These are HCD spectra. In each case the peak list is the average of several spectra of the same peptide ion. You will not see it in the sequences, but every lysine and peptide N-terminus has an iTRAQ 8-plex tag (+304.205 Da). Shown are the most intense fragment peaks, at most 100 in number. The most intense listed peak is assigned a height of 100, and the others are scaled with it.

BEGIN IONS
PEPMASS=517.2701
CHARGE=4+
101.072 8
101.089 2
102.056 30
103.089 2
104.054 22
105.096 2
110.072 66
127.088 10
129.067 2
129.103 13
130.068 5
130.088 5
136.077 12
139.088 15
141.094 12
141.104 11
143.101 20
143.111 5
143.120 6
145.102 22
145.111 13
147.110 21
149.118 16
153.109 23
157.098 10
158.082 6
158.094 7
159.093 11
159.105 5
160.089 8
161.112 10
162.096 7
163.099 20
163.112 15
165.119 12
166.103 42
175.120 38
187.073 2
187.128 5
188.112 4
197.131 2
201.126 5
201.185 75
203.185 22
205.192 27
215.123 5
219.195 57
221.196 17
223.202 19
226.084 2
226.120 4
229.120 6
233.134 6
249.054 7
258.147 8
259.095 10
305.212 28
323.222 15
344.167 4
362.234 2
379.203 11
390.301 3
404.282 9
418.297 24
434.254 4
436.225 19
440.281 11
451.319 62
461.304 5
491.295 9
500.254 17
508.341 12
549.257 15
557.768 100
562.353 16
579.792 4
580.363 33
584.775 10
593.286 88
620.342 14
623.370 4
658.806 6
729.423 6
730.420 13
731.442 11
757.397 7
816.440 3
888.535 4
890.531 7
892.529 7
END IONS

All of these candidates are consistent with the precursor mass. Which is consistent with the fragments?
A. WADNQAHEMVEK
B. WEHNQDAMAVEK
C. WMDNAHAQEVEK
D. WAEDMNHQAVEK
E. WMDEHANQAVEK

Candidate B. b and y ions that find a matching peak: 3 for A, 11 for B, 3 for C, 4 for D and 4 for E.

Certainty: firm
Fragment annotation:
imm. Q: 101.072
imm. E: 102.056
imm. M: 104.054
imm. H: 110.072
imm. W: 159.093
intact tag: 305.212
b3^2+: 379.203
b4^2+: 436.225
y1: 451.319
b1: 491.295
b5^2+: 500.254
b6-17^2+: 549.257
b6^2+: 557.768
y2-18: 562.353
y2: 580.363
b7-17^2+: 584.775
b7^2+: 593.286
b2: 620.342
b8^2+: 658.806
b3: 757.397